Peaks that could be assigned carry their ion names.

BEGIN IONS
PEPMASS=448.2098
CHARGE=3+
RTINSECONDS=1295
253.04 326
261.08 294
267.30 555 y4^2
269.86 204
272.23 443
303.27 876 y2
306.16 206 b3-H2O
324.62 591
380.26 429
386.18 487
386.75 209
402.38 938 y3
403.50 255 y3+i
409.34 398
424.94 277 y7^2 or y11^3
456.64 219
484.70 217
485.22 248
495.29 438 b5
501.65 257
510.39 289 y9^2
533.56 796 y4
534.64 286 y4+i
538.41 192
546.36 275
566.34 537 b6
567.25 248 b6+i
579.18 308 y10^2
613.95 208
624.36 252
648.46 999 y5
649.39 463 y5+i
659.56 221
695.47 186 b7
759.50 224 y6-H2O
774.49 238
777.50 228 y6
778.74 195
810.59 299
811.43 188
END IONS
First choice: ADHGNAEDMVKR [99%]
Modified residues: none | Formula: C53H87N19O20S | Calculated monoisotopic mass: 1341.6095 Da | Error: -1.5 ppm | Termini: one end was not made by the enzyme

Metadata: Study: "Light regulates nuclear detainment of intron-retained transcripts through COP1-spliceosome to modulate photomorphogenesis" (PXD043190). Sample organism: Arabidopsis thaliana. Sample details: genotype: DCS4 overexpression (Flag tag); treatment: immunoprecipitation bait DCS4 (Flag tag). Enzyme: trypsin. Fragmentation by HCD; spectra measured on Orbitrap Fusion. Expect fragment mass errors of up to 0.5 m/z.